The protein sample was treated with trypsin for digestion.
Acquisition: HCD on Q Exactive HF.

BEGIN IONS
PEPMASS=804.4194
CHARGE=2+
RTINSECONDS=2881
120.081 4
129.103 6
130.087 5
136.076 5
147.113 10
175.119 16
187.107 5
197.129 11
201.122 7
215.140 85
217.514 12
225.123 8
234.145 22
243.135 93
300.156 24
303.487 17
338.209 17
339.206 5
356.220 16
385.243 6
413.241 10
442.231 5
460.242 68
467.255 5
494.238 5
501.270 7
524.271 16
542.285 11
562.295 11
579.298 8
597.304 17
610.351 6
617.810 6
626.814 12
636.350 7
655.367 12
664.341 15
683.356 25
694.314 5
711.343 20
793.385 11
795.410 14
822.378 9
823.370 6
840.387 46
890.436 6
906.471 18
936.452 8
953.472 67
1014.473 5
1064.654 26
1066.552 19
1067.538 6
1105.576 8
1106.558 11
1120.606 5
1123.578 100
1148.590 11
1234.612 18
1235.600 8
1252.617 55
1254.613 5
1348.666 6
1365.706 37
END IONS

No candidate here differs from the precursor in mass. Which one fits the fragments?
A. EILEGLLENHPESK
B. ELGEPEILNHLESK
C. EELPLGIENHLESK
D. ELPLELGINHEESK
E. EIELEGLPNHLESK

Option: A; peptide: EILEGLLENHPESK. The matched b and y ions number 19 for A, 6 for B, 2 for C, 5 for D and 7 for E.

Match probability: 0.99
Labelled peaks:
m/z 147.113: y1
m/z 234.145: y2
m/z 460.242: y4
m/z 597.304: y5
m/z 711.343: y6
m/z 840.387: y7
m/z 953.472: y8
m/z 1066.552: y9
m/z 1123.578: y10
m/z 562.295: y10 2+
m/z 1252.617: y11
m/z 626.814: y11 2+
m/z 1365.706: y12
m/z 683.356: y12 2+
m/z 243.135: b2
m/z 356.220: b3
m/z 542.285: b5
m/z 655.367: b6
m/z 1148.590: b10
m/z 129.103: y1-H2O
m/z 130.087: y1-NH3
m/z 442.231: y4-H2O
m/z 694.314: y6-NH3
m/z 822.378: y7-H2O
m/z 823.370: y7-NH3
m/z 936.452: y8-NH3
m/z 1105.576: y10-H2O
m/z 1106.558: y10-NH3
m/z 1234.612: y11-H2O
m/z 1235.600: y11-NH3
m/z 617.810: y11-H2O 2+
m/z 1348.666: y12-NH3
m/z 225.123: b2-H2O
m/z 338.209: b3-H2O
m/z 467.255: b4-H2O
m/z 524.271: b5-H2O
m/z 215.140: a2
m/z 1120.606: a10
m/z 795.410: parent-H2O 2+
m/z 300.156: internal-LEG
m/z 413.241: internal-ILEG
m/z 494.238: internal-LENH